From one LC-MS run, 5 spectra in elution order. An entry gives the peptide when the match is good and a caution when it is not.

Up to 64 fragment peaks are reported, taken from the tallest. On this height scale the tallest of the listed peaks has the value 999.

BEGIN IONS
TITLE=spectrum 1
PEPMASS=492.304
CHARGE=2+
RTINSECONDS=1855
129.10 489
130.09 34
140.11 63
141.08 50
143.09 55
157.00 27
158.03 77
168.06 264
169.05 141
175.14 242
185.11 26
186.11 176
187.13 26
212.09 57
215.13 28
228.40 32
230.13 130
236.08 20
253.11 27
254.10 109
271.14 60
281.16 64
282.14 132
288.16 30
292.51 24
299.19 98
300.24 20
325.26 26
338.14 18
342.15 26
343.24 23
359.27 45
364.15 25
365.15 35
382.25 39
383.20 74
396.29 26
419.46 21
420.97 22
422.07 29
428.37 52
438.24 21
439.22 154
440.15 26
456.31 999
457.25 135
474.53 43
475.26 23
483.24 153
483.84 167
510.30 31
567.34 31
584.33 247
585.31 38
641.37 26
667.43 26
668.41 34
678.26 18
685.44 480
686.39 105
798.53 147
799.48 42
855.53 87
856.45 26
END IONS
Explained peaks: b4 = 456.31; y1 = 175.14; b4-NH3 or y4-H2O = 439.22; prec-H2O 2+ = 483.24; y8 = 855.53; y1-NH3 = 158.03; y2-H2O = 271.14; y6 = 641.37; y8 isotope = 856.45; b3-H2O = 325.26; b4-H2O = 438.24
Proposed sequence: KITLAAPNR
P(correct): 90%
Share of listed intensity explained: 31%

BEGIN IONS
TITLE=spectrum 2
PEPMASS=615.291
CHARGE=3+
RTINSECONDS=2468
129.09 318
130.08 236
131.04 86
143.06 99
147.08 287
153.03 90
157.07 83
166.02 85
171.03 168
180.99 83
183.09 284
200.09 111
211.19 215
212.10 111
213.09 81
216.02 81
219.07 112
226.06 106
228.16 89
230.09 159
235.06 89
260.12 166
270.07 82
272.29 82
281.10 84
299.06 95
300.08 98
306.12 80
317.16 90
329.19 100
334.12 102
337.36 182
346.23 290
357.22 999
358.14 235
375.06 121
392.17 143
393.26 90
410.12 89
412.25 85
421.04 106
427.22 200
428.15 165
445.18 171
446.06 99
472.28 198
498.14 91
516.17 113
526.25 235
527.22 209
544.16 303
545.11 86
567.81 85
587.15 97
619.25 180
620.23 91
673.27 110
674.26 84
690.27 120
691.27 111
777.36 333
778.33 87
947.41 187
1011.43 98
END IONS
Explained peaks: y3 = 357.22; y7 = 777.36; y1-H2O = 129.09; b5 = 544.16; y1 = 147.08; b5-H2O = 526.25; y3 isotope = 358.14; y4 = 472.28; y5 = 619.25; b4 = 445.18; y2 = 260.12; y6 = 690.27; b6-H2O or y6-NH3 = 673.27; b3-NH3 = 300.08; y9 = 1011.43; b3-H2O = 299.06; y5 isotope = 620.23; b3 = 317.16; y7 isotope = 778.33; b5 isotope = 545.11; b2 = 216.02
Proposed sequence: QSTQVM(ox)AASM(ox)SAFDPLK
P(correct): 98%
Share of listed intensity explained: 45%

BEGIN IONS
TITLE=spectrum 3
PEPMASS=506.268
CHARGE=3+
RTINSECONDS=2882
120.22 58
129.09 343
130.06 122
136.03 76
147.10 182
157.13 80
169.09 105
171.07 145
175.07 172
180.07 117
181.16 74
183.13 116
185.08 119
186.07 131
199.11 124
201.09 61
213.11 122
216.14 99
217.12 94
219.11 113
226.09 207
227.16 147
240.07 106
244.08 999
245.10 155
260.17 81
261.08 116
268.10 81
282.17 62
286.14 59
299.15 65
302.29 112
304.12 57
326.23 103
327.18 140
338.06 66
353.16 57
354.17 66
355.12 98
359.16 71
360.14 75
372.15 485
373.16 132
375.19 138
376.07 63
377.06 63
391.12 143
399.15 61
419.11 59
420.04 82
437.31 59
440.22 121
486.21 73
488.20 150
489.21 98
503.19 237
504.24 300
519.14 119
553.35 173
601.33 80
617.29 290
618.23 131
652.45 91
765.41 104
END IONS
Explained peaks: y9 2+ = 504.24; y11 2+ = 617.29; y1 = 175.07; y4 = 488.20; a3 = 186.07; y5 2+ = 302.29; y12 2+ = 652.45; y1-H2O = 157.13; y3-H2O = 399.15; y2-H2O = 286.14; y7 2+ = 419.11; y2 = 304.12
Proposed sequence: AAAAQPIGHPDALER
P(correct): 80%
Alternatives: SLTLDSWEPELVK (5%)
More than one peptide fits the precursor and some of the fragments.

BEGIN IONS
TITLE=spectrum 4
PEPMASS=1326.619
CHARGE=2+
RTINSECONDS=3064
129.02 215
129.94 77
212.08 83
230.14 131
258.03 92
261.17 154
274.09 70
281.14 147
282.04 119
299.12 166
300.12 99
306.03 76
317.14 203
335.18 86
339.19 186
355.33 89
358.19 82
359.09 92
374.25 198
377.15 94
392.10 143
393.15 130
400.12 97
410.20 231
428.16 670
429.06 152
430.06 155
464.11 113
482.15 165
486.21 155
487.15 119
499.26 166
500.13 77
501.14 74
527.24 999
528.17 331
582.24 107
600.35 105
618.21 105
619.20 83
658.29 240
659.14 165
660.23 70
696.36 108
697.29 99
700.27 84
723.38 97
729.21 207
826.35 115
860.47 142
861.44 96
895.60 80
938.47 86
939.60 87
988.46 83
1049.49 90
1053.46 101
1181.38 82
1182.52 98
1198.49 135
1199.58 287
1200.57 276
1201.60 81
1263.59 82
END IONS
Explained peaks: b5 = 527.24; b4 = 428.16; b5 isotope = 528.17; b6 = 658.29; b4-H2O = 410.20; y1-H2O = 129.02; y3 = 374.25; a5 = 499.26; y4-NH3 = 486.21; y2 = 261.17; b4 isotope = 429.06; y7 = 860.47; y10 = 1198.49; y5 = 618.21; b3 = 300.12; a4 = 400.12; y7 isotope = 861.44; y8 = 988.46
Proposed sequence: (pyro)-QSTQVMAASM(ox)SAFDPLKNQDEINK
P(correct): 90%
Share of listed intensity explained: 44%

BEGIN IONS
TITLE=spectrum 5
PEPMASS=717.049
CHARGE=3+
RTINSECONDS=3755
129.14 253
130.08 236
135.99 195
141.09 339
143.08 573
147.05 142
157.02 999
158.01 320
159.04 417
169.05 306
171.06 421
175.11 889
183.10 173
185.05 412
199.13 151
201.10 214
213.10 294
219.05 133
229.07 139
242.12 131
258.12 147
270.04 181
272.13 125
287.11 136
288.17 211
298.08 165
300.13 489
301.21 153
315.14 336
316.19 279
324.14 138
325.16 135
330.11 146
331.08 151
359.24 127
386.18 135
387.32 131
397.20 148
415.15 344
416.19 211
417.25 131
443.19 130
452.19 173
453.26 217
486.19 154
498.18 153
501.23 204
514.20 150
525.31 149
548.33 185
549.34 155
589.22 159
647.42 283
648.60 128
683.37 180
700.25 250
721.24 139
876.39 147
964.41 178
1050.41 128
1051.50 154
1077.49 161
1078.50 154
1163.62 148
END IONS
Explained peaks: y1-H2O = 157.02; y1 = 175.11; a2 = 143.08; b3 = 300.13; b2 = 171.06; y5 = 647.42; y3 2+ = 201.10; y2 = 288.17; y4 = 548.33; y9 = 1077.49; y7 or y16 2+ = 876.39; y5 isotope = 648.60; a3 = 272.13
Proposed sequence: AVEVPAFASSLNSNDVFLLR
P(correct): 90%
Share of listed intensity explained: 33%

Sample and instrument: This one is from Homo sapiens. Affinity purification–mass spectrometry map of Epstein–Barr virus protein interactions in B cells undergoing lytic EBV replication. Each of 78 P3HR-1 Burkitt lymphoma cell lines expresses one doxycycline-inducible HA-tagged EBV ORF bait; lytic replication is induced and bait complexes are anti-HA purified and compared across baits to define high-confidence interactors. Recorded for this sample: strain: P3HR-1 ZHT/RHT (Burkitt lymphoma B cell line, type II EBV); material: cells; genotype: doxycycline-inducible HA-tagged EBV ORF; treatment: lytic induction (4-hydroxytamoxifen 400 nM and sodium butyrate 500 µM) plus doxycycline 5 µg/ml bait induction; time: 24 h lytic induction, 15 h doxycycline; medium: RPMI-1640 with 10% FBS; extract: anti-HA affinity purification, HA peptide elution. Proteins were subjected to digestion with trypsin. MS2 spectra: HCD, acquired on Orbitrap Fusion Lumos. The fragment scans are low resolution (about ±0.5 m/z).